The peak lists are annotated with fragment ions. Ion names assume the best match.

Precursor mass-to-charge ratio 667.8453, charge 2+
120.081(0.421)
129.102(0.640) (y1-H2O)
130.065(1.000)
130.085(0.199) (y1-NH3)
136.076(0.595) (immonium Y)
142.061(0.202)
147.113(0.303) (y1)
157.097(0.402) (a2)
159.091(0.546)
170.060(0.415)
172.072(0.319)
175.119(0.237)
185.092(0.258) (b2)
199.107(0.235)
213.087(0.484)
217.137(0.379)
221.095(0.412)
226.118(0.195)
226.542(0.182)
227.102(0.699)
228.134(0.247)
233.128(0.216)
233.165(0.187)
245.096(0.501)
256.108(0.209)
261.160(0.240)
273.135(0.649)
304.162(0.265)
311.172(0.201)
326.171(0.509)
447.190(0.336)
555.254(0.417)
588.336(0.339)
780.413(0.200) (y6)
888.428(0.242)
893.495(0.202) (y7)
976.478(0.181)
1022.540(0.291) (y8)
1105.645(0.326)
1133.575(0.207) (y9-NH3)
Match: SPQELLDYIEK, probability 0.99
Mods: none
Chemical formula: C60H95N13O21
Calculated monoisotopic mass: 1333.6765 Da
Matched intensity: 23%
Bond coverage: 5 of 10
Measured neutral mass: 1333.676 Da

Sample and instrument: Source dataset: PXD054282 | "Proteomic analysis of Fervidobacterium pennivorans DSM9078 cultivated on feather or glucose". Sample from Fervidobacterium pennivorans DSM 9078. Conditions of this sample: strain: DSM 9078; genome: CP003260. Protease used: trypsin. Analysis was carried out on Orbitrap Exploris 480.